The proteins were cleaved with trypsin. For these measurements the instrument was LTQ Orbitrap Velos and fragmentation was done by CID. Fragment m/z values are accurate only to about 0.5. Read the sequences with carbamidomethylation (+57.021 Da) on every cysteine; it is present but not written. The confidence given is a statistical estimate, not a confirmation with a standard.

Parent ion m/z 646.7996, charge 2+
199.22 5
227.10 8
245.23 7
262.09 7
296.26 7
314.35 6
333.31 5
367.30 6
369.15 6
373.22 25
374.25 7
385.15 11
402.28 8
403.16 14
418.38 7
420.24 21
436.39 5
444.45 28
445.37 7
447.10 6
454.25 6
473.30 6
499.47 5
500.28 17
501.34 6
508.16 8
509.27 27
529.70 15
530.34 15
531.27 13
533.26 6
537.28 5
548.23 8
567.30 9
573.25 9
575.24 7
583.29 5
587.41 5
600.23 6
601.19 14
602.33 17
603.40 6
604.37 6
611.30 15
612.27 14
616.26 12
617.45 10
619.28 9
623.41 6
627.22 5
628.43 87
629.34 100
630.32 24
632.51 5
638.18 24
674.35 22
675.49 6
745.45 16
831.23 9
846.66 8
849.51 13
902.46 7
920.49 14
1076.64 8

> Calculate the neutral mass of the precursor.
1291.585 Da, found by subtracting 1.00728 from the m/z and multiplying the difference by 2.

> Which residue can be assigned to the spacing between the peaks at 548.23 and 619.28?
The residue matching the gap of 71.05 is alanine (A), residue mass 71.04.

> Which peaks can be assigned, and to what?
373.22 -> y3, 444.45 -> y4, 573.25 -> y5, 674.35 -> y6, 745.45 -> y7, 846.66 -> y8, 1076.64 -> y10, 447.10 -> b4, 548.23 -> b5, 619.28 -> b6, 849.51 -> b8, 920.49 -> b9, 199.22 -> b2-H2O, 530.34 -> b5-H2O, 601.19 -> b6-H2O, 902.46 -> b9-H2O, 638.18 -> precursor-H2O 2+, 374.25 -> y3 isotope, 445.37 -> y4 isotope, 675.49 -> y6 isotope

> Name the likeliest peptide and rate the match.
* SETETATEAPTR - 0.99

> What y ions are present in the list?
y3, y4, y5, y6, y7, y8 and y10.